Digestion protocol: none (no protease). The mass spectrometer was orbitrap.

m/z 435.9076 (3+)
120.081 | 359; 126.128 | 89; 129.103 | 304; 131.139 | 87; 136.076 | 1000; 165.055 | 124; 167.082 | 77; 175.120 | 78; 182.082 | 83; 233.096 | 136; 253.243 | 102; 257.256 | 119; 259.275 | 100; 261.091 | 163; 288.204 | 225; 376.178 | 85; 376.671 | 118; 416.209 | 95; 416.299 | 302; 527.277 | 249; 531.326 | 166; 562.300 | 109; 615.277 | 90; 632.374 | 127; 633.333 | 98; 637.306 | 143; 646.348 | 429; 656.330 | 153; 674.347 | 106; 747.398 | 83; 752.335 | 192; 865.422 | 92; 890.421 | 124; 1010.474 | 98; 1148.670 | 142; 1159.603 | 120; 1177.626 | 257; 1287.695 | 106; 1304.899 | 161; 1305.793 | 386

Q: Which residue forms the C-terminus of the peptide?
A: K (lysine).

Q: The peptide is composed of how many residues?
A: Residue count: 10.

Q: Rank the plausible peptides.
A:
- [Gln->pyro-Glu]-QMRKFTDIRK | almost certain

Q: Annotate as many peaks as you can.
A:
120.081  F immonium
129.103  y1-18
416.299  y3
527.277  b4
531.326  y4
632.374  y5
646.348  a5
656.330  b5-18
674.347  b5
890.421  b7
1159.603  b9